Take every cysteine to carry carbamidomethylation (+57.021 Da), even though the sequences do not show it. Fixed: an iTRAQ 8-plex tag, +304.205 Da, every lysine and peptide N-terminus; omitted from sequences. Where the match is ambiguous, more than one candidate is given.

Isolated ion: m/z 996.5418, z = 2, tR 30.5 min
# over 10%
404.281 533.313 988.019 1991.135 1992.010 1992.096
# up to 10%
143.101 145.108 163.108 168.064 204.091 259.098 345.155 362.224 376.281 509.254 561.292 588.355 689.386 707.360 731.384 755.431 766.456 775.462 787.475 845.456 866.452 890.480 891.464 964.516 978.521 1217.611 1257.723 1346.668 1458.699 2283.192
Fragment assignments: y(5) (561.292) | y(11) (1217.611) | y(12) +E (1346.668) | b(1) +V (404.281) | b(2) +E (533.313) | b(4) +IE (775.462) | b(5) +D (890.480) | a(1) (376.281) | precursor-NH3^2 (988.019)
Peptide matches:
  VEIEDNSVLQISGER	90%
Mods: only the fixed ones
Chemical formula: C77[13C]7H142N23[15N]O31
Precursor error: +10.7 ppm
Backbone bonds with an ion: 6 of 14
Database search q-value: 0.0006
Neutral mass: 1991.069 Da

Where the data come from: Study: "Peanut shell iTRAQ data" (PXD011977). The sample was prepared from Arachis hypogaea. Sample conditions: run type: fraction series; material: shell; extract: high-pH reversed-phase peptide fraction; itraq channels: mixed treatment conditions. Enzyme used for proteolysis: trypsin. MS instrument: TripleTOF 5600.